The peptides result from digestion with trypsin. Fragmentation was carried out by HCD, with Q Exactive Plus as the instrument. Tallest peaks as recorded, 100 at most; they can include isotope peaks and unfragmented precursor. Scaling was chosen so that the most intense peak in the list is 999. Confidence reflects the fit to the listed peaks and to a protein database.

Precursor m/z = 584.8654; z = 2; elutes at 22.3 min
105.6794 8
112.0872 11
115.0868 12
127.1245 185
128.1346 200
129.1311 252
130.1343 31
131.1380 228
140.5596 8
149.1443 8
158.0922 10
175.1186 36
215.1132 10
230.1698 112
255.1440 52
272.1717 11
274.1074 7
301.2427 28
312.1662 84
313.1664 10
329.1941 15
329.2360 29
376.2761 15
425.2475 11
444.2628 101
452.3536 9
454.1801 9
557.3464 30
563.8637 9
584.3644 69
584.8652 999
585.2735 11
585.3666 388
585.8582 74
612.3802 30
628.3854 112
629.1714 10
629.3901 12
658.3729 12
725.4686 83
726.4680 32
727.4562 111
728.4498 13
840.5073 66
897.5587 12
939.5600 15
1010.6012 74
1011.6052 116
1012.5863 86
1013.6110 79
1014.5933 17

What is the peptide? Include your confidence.
[TMT6plex]-VDLAVIGPR 99%

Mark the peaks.
112.0872 = immonium R-NH3; 127.1245 = tag reporter; 128.1346 = tag reporter; 129.1311 = tag reporter; 130.1343 = tag reporter; 131.1380 = tag reporter; 158.0922 = y1-NH3+; 175.1186 = y1+; 230.1698 = whole tag; 255.1440 = y2-NH3+; 272.1717 = y2+; 301.2427 = a1+; 312.1662 = y3-NH3+; 313.1664 = y3-NH3+ 13C; 329.1941 = y3+; 329.2360 = b1+; 425.2475 = y4-NH3+; 444.2628 = b2+; 557.3464 = b3+; 584.8652 = parent++; 585.3666 = parent++ 13C; 612.3802 = y6+; 628.3854 = b4+; 629.3901 = b4+ 13C; 725.4686 = y7+; 726.4680 = y7+ 13C; 727.4562 = b5+; 840.5073 = y8+; 897.5587 = b7+

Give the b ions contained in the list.
b1, b2, b3, b4, b5 and b7.

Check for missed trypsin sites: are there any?
It has none.

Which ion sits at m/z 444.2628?
m/z 444.2628, ion b2+, the first 2 residues (VD), charge 1+.

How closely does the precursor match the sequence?
Referenced to the computed m/z of 584.8662, the error is -1.4 ppm.